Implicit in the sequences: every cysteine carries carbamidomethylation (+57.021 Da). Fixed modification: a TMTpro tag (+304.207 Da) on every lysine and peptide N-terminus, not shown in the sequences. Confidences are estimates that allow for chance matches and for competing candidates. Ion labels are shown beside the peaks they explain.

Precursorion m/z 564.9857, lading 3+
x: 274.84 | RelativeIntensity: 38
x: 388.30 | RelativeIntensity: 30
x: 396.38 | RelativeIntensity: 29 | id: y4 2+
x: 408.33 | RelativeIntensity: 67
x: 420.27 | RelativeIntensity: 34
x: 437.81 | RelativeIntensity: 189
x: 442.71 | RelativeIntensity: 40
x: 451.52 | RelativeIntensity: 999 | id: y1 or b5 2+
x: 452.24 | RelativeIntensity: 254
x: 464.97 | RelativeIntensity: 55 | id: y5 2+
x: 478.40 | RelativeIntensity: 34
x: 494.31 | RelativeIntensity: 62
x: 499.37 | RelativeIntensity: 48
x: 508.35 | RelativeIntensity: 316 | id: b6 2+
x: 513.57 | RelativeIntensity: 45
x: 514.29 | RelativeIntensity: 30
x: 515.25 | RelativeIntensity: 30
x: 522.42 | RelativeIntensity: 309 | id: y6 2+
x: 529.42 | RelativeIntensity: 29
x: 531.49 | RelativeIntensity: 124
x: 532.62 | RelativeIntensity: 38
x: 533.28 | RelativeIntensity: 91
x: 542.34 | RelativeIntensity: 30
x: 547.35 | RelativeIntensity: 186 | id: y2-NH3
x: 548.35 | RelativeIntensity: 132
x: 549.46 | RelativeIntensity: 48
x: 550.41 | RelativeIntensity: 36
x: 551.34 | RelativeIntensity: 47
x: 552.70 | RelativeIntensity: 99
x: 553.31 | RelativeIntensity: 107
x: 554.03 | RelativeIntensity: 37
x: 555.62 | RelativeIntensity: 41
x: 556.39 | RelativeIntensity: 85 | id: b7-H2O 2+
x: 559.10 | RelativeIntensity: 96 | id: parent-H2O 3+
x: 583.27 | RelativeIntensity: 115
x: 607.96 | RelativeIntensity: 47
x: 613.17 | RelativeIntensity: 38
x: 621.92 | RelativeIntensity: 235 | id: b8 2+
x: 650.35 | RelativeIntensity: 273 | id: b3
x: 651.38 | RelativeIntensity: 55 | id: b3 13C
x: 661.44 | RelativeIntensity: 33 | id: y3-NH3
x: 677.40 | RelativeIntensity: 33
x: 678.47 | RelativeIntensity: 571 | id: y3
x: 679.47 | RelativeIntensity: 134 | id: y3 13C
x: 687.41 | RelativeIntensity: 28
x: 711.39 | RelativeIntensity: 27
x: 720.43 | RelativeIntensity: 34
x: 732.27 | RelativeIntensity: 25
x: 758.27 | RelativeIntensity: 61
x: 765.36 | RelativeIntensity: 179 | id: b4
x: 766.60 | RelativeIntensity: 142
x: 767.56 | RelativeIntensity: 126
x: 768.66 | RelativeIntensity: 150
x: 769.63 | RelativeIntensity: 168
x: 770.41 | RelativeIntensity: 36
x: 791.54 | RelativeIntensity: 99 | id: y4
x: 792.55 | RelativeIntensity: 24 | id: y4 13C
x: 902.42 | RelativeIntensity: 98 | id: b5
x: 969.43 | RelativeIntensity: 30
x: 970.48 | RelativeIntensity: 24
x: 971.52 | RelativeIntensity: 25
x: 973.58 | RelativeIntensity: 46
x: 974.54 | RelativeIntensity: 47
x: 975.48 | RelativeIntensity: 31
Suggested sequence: TEN[Deamidated]DHINLK
ID confidence: strong
Mods: deamidation on N3; Chemical formula: C61[13C]14H123N15[15N]4O24; Monoisotopic mass: 1691.9339 Da; Precursor mass error: +0.8 ppm; Matched intensity: 56%; Bonds covered: 5 of 8; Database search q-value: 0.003; Taxon: Homo sapiens; Precursor neutral mass: 1691.935 Da

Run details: The material is from Homo sapiens. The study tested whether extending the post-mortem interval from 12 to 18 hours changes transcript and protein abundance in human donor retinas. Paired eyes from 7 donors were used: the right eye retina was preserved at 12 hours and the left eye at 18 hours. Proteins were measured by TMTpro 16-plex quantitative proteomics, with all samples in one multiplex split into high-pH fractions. The sample: material: retina (macular punch inferior to fovea); mixed in multiplex: post-mortem interval 12 h and 18 h, 7 donors; fraction: high pH fraction 21% acetonitrile. Cleavage enzyme: trypsin. Tandem mass spectra were obtained on Orbitrap Eclipse by means of CID fragmentation. Low-resolution MS/MS; allow 0.5 m/z on fragment masses.